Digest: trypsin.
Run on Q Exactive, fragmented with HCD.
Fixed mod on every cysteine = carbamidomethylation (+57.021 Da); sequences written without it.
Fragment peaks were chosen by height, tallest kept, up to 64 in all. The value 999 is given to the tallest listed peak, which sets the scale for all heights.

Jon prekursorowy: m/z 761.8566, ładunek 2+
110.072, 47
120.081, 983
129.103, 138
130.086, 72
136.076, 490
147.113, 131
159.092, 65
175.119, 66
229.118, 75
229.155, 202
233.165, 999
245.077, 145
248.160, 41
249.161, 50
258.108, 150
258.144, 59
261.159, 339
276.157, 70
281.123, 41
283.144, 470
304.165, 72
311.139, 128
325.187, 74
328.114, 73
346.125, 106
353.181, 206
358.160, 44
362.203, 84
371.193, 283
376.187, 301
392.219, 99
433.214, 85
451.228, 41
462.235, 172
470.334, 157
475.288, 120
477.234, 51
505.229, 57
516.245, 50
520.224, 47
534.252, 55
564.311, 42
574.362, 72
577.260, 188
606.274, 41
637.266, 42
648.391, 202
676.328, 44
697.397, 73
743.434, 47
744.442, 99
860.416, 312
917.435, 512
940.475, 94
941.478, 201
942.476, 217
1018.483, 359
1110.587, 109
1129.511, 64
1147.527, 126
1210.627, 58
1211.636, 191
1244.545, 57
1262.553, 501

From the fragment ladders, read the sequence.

For precursor m/z 761.8566 and charge 2+: neutral mass 1521.699 Da.

y series, read from the C-terminus, starting from water plus a proton (19.018):
y1 147.113: +128.095 = K
y2 276.157: +129.044 = E
y3 462.235: +186.078 = W
y4 577.260: +115.025 = D
y5 676.328: +99.068 = V
y7 860.416: +184.088 = a gap (could be P + S, in either order)
y8 917.435: +57.019 = G
y9 1018.483: +101.048 = T
y10 1147.527: +129.044 = E
y11 1262.553: +115.026 = D
Difference between MH+ and the last y ion: 260.15 = a gap (could be F + L/I, in either order)

b series (read from the N-terminus; start 1.007, a proton):
b2 261.159: +260.152 = a gap (could be F + L/I, in either order)
b3 376.187: +115.028 = D
b4 505.229: +129.042 = E
b5 606.274: +101.045 = T

Result: {260.152}DETG{184.088}VDWEK, incomplete where a mass is shown.

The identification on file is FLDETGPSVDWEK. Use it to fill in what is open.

260.152: FL, 260.152 by calculation
184.088: PS, 184.085 by calculation
The whole peptide comes to 1521.699 Da, against 1521.699 measured.

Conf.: firm
Labelled peaks: 120.081 = F immonium, 129.103 = y1-H2O, 130.086 = y1-NH3, 147.113 = y1, 159.092 = W immonium, 229.118 = int. LD, 233.165 = a2, 245.077 = int. DE, 258.144 = y2-H2O, 261.159 = b2, 276.157 = y2, 328.114 = int. DET-H2O, 346.125 = int. DET, 358.160 = int. LDE, 376.187 = b3, 462.235 = y3, 477.234 = a4, 505.229 = b4, 577.260 = y4, 606.274 = b5, 676.328 = y5, 860.416 = y7, 917.435 = y8, 1018.483 = y9, 1129.511 = y10-H2O, 1147.527 = y10, 1244.545 = y11-H2O, 1262.553 = y11